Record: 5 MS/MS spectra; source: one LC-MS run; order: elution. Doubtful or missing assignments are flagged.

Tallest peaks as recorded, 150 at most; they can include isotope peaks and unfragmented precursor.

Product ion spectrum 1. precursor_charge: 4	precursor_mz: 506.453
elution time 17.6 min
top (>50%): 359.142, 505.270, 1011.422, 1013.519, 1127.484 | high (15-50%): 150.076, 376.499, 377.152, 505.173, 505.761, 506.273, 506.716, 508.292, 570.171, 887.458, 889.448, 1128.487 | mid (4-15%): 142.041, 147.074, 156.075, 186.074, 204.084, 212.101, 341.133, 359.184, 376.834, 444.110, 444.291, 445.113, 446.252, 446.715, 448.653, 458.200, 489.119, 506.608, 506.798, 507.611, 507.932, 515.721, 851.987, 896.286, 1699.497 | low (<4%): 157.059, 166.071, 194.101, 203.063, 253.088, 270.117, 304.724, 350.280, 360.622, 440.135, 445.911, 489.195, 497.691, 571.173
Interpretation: SDDHDPNDPNVDHTGHNH (0.90)
Mods: none
Chemical formula: C80H111N29O34
Calculated mass: 2021.7848 Da
Backbone bonds with an ion: 6 of 17
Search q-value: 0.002
Measured neutral mass: 2021.783 Da
Assigned peaks: 156.075 = y1, 203.063 = b2, 253.088 = y2-NH3, 270.117 = y2, 376.499 = y10+++, 376.834 = y10+++ 13C, 440.135 = b8-NH3++, 448.653 = b8++, 515.721 = y9++, 570.171 = b5, 571.173 = b5 13C, 896.286 = b8, 1127.484 = y10, 1128.487 = y10 13C

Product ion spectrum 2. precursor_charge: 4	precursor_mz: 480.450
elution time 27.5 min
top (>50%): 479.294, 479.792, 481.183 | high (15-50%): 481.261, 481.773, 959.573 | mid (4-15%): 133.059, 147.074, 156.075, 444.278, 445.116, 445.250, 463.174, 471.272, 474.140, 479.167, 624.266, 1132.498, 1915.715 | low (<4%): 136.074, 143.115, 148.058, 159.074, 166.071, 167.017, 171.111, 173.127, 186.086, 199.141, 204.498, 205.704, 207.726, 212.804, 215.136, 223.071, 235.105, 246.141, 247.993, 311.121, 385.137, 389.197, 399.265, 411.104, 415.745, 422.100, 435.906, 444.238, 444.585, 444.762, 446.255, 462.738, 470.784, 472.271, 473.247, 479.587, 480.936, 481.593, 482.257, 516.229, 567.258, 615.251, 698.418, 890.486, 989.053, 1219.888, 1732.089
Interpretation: QDDDPTDTTIDHTGHNH (0.90)
Mods: none
Chemical formula: C76H111N25O34
Calculated mass: 1917.7725 Da
Backbone bonds with an ion: 5 of 16
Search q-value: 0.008
Measured neutral mass: 1917.771 Da
Assigned peaks: 156.075 = y1, 474.140 = b4, 516.229 = y9++, 624.266 = y11++, 1132.498 = y10

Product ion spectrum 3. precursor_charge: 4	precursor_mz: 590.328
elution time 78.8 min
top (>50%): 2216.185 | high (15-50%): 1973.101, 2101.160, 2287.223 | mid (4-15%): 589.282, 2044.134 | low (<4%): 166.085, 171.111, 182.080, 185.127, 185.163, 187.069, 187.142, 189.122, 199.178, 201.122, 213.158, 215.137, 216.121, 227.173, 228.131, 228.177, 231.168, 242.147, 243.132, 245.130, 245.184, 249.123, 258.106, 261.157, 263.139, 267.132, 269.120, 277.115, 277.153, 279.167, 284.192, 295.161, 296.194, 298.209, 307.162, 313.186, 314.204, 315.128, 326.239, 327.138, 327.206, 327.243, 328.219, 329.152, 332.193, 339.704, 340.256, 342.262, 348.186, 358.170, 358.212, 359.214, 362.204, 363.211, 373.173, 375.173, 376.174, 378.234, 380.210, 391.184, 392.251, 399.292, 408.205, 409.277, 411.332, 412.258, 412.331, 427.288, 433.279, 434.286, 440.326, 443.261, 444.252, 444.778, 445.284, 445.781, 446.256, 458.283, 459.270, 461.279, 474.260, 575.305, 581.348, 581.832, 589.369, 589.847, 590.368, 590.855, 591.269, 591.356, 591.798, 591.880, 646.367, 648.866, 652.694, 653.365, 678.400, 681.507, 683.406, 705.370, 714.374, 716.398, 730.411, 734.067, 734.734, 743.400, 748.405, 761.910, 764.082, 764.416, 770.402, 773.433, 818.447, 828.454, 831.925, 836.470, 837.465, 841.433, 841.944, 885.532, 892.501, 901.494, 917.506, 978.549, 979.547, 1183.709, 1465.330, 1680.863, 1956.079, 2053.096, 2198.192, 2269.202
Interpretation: AADGAPLIRFGRAPEASPFIRF-[Amidated] (0.60)
Measured neutral mass: 2357.283 Da
Assigned peaks: 187.069 = internal-AD, 199.178 = internal-LI-CO, 227.173 = internal-LI, 228.177 = internal-LI 13C, 258.106 = b3, 261.157 = internal-FI, 315.128 = b4, 339.704 = y5++, 581.348 = y4, 678.400 = y5, 748.405 = y6-NH3, 831.925 = b17-H2O++, 836.470 = y7, 978.549 = y17-NH3++, 1680.863 = b17, 1956.079 = y17-NH3, 1973.101 = y17, 2044.134 = y18, 2101.160 = y19, 2198.192 = y20-H2O, 2216.185 = y20, 2269.202 = y21-H2O, 2287.223 = y21

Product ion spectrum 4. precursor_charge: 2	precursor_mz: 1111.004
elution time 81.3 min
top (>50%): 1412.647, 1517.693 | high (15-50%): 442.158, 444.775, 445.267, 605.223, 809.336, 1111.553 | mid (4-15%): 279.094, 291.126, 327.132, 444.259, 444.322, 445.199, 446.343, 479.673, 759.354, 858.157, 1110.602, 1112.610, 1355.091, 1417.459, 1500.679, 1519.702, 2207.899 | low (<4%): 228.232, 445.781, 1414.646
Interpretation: DYYYVPRWPTAPSYGNTGN (0.90)
Mods: none
Chemical formula: C103H137N25O31
Calculated mass: 2219.9912 Da
Backbone bonds with an ion: 6 of 18
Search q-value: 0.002
Measured neutral mass: 2219.993 Da
Assigned peaks: 279.094 = b2, 291.126 = y3, 327.132 = internal-YY, 442.158 = b3, 605.223 = b4, 759.354 = y14++, 809.336 = y8, 1412.647 = b11, 1500.679 = y14-NH3, 1517.693 = y14

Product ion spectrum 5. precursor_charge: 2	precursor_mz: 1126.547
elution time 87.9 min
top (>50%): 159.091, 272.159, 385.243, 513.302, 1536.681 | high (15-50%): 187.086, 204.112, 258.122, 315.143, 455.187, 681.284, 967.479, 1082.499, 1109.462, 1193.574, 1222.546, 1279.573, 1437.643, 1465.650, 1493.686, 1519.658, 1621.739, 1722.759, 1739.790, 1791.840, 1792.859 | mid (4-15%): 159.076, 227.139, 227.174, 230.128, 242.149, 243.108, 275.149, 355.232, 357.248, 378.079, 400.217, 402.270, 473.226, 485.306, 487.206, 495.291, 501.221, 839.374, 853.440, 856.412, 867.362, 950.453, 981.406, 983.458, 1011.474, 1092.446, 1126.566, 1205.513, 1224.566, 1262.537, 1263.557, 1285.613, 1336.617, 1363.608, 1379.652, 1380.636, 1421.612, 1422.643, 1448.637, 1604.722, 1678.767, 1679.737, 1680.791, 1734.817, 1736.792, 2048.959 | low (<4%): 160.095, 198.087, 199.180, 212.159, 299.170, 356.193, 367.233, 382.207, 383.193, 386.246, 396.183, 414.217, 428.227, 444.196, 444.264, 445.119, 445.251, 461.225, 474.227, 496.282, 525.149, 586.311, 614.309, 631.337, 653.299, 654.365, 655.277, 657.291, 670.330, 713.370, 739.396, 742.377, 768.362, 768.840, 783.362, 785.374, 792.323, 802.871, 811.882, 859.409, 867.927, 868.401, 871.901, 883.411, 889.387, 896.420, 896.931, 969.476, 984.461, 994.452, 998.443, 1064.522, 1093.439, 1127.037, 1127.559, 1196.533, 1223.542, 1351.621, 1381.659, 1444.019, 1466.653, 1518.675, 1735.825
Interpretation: SALLQPENNPEWNQLGWAW-[Amidated] (0.99)
Mods: amidation on the C-terminus
Chemical formula: C104H146N28O29
Calculated mass: 2251.0811 Da
Backbone bonds with an ion: 16 of 18
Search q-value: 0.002
Measured neutral mass: 2251.079 Da
Assigned peaks: 159.076 = b2, 159.091 = immonium W, 160.095 = immonium W 13C, 199.180 = internal-LL-CO, 204.112 = y1, 227.174 = internal-LL, 230.128 = internal-WA-CO, 242.149 = internal-LQ, 243.108 = internal-NQ, 258.122 = internal-WA, 272.159 = b3, 275.149 = y2, 299.170 = internal-QLG, 315.143 = internal-GWA, 355.232 = internal-LLQ, 356.193 = internal-NQL, 357.248 = a4, 367.233 = b4-H2O, 385.243 = b4, 386.246 = b4 13C, 428.227 = internal-LGWA, 455.187 = internal-PENN, 461.225 = y3, 485.306 = a5, 495.291 = b5-H2O, 496.282 = b5-NH3, 513.302 = b5, 631.337 = y5, 655.277 = internal-PEWNQ, 681.284 = internal-PENNPE, 739.396 = b7, 742.377 = y6-NH3, 768.362 = internal-PEWNQL, 853.440 = b8, 856.412 = y7-NH3, 950.453 = b9-NH3, 967.479 = b9, 1064.522 = b10, 1193.574 = b11, 1285.613 = y10, 1379.652 = b12, 1381.659 = y11-H2O, 1493.686 = b13, 1604.722 = b14-NH3, 1621.739 = b14, 1722.759 = y14-NH3, 1734.817 = b15, 1735.825 = b15 13C, 1739.790 = y14, 1791.840 = b16, 2048.959 = b18

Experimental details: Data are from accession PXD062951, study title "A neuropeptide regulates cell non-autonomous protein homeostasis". Taxonomy: Caenorhabditis elegans. The study asks how activating the endoplasmic reticulum unfolded protein response in glia signals to peripheral tissues in C. elegans, and which neuropeptides are involved. Endogenous neuropeptides were profiled in day 2 adult worms from different strains, with ten replicates per strain, alongside genetic screens that pointed to FLP-17. Frozen worm pellets homogenized in 90:9:1 methanol/water/acetic acid, sonicated, delipidated with hexane, size-exclusion filtered (>700 Da) and C18 desalted; peptidomics on a Q Exactive. Sample details: material: whole worms (adult hermaphrodites); time: day 2 of adulthood; medium: liquid culture with E. coli OP50; extract: methanol/water/acetic acid peptide extract, delipidated, size-excluded, C18 desalted. The peptides were analyzed without enzymatic digestion. Mass spectrometer: Q Exactive.